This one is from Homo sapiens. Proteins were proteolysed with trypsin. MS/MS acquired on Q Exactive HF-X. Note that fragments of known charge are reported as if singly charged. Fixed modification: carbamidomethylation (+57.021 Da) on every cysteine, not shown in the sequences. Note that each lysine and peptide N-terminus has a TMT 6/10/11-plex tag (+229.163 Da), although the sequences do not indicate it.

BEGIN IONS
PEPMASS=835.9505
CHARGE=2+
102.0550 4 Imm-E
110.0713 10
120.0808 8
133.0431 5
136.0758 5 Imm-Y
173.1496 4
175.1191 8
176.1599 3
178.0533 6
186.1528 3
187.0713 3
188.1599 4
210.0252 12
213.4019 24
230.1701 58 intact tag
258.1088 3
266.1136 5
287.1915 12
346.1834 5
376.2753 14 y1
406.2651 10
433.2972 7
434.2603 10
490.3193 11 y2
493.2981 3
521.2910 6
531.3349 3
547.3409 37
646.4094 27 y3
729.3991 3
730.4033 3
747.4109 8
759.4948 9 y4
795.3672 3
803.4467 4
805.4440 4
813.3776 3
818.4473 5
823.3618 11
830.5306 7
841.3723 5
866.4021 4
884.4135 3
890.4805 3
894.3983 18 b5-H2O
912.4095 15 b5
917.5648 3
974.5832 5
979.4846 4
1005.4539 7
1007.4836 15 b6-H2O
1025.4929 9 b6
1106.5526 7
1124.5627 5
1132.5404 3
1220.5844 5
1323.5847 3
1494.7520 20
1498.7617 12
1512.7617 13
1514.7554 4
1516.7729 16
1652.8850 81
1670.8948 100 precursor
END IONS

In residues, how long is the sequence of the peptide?
Length: 9 residues.

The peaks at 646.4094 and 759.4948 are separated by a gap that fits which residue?
The match is leucine or isoleucine (L/I): gap 113.0854, residue mass 113.0841.

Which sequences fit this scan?
  EM[+15.9949]YQDLRNK (0.95)

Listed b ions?
b5 and b6.

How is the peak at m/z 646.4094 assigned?
Identity of m/z 646.4094: y3 - the last 3 residues (RNK), charge 1+.

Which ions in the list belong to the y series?
y1, y2, y3 and y4.

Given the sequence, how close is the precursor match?
The error is +0.1 ppm relative to the theoretical m/z of 835.9504.